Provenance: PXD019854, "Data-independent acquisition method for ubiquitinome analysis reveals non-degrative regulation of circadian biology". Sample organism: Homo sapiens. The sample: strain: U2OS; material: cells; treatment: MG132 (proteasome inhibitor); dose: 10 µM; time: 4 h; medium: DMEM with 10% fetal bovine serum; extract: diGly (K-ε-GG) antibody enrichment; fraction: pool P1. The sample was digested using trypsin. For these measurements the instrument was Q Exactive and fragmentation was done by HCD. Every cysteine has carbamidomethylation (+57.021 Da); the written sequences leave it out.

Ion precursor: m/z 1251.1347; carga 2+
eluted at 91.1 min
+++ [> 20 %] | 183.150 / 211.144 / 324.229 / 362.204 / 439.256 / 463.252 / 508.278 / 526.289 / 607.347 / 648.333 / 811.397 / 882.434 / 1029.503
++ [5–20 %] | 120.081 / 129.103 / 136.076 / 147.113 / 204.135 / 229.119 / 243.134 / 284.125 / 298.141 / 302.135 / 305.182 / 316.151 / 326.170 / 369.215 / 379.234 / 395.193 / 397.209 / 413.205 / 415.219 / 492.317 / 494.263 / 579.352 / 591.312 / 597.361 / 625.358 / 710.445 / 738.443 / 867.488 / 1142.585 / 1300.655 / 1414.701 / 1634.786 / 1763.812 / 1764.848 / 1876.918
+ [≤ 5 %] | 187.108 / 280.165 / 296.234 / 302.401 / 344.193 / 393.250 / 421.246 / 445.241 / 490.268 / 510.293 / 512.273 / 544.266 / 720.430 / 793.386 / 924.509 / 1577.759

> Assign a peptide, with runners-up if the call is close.
PIIDSVLEGYNGTIFAYGQTGTGK - secure, 99%

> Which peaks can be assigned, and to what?
imm F: 120.081
y1-H2O: 129.103
imm Y: 136.076
y1: 147.113
a2: 183.150
y2-NH3: 187.108
y2: 204.135
b2: 211.144
ID internal: 229.119
LE internal: 243.134
DSV-H2O internal: 284.125
a3: 296.234
IDS-H2O internal: 298.141
DSV internal: 302.135
y3: 305.182
IDS internal: 316.151
b3: 324.229
y4-H2O: 344.193
y4: 362.204
IDSV internal: 415.219
b4-H2O: 421.246
b4: 439.256
y5-H2O: 445.241
y5: 463.252
b5-H2O: 508.278
b5: 526.289
y6: 591.312
a6: 597.361
b6-H2O: 607.347
b6: 625.358
y7: 648.333
a7: 710.445
b7-H2O: 720.430
b7: 738.443
y8-H2O: 793.386
y8: 811.397
b8: 867.488
y9: 882.434
b9: 924.509
y10: 1029.503
y11: 1142.585
y13: 1300.655
y14: 1414.701
y15: 1577.759
y16: 1634.786
y18: 1876.918

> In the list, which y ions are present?
y1, y2, y3, y4, y5, y6, y7, y8, y9, y10, y11, y13, y14, y15, y16 and y18.